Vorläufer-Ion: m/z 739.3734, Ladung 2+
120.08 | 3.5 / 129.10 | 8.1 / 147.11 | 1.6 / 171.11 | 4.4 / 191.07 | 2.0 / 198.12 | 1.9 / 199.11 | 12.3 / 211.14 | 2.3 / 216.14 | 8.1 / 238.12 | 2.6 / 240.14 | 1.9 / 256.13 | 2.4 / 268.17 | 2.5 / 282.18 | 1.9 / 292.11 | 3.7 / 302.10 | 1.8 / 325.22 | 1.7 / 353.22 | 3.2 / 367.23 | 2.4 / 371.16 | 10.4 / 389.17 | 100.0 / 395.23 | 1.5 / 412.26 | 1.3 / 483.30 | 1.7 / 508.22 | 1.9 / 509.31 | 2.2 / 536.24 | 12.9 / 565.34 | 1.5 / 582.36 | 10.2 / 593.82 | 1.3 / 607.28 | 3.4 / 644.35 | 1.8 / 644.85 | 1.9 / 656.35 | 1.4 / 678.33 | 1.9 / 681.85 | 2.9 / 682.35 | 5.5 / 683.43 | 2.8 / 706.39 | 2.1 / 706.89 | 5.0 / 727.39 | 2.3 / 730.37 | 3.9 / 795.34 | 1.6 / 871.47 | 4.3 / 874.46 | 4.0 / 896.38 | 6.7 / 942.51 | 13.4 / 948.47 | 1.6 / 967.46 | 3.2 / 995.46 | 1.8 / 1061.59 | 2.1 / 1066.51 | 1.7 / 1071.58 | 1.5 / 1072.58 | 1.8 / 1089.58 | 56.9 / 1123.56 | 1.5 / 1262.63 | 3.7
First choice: SKPVAVTGMAFPTGD
Estimated confidence: high
PTMs: none
Elemental formula: C65H104N16O21S
Monoisotopic mass: 1476.7283 Da
Precursor error: +2.7 ppm
Explained intensity: 82%
Bond coverage: 10 of 14
Fragment matches: {"y2": 191.07, "y3": 292.11, "y4": 389.17, "y5": 536.24, "y8": 795.34, "y9": 896.38, "y10": 995.46, "y13": 1262.63, "b2": 216.14, "b4": 412.26, "b5": 483.30, "b6": 582.36, "b9": 871.47, "b10": 942.51, "b11": 1089.58, "b12^2+": 593.82, "b13^2+": 644.35, "y4-H2O": 371.16, "b2-H2O": 198.12, "b2-NH3": 199.11, "b4-NH3": 395.23, "b6-NH3": 565.34, "b11-H2O": 1071.58, "a11": 1061.59, "precursor-H2O^2+": 730.37, "internal VA": 171.11, "internal PTG-H2O": 238.12, "internal PTG": 256.13, "internal PVA": 268.17, "internal KPV": 325.22, "internal PVAV": 367.23, "imm. F": 120.08, "b13^2+ isotope": 644.85, "b11-H2O isotope": 1072.58}

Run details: The sample is from Homo sapiens. Precursor fragmentation: HCD.